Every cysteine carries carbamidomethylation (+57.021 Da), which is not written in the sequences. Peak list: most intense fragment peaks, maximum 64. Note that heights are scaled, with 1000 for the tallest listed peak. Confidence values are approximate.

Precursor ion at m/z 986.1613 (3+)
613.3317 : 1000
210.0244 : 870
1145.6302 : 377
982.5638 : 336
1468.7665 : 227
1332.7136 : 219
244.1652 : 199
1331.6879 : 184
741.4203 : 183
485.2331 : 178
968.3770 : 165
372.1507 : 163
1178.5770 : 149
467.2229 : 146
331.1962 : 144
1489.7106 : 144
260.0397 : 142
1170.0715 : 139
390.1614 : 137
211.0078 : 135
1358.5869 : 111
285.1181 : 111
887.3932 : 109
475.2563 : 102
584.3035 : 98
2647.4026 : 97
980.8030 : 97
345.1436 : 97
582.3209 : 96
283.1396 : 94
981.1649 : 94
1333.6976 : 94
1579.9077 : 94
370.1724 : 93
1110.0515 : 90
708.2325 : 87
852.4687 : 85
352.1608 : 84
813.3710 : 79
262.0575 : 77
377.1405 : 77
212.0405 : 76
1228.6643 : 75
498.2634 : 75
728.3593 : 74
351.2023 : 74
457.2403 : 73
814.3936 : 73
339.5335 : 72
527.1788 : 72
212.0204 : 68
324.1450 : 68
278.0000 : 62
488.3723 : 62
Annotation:
y2 +PK: 244.17
y3 +S: 331.20
y6 +PGQ: 613.33
y7 +K: 741.42
y9 +LQ: 982.56
y10 +Y: 1145.63
y12 +HW: 1468.77
b4: 390.16
y5-H2O: 498.26
b3-H2O: 285.12
b4-H2O: 372.15
b5-H2O: 485.23
b6-H2O: 584.30
b13-NH3: 1358.59
int(PGQ): 283.14
int(HW): 324.15
int(PGQS): 370.17
int(PGQSP): 467.22
Suggested sequence: SSQSLVHSNGNTYLHWYLQKPGQSPK [90%]
Elemental formula: C132H198N38O40
Calculated mass: 2955.4628 Da
Precursor neutral mass: 2955.462 Da
Order not shown by the fragments: S1-S4, L5-L14, H15-W16, L18-Q19, P21-Q23, P25-K26

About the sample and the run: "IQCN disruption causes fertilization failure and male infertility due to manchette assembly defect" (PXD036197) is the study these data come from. Origin (species): Mus musculus. The sample: strain: C57BL/6J; material: testis; time: 8 weeks of age; extract: calmodulin immunoprecipitation eluate. The peptides result from digestion with trypsin. MS instrument: Q Exactive HF. Note that fragments of known charge are reported as if singly charged.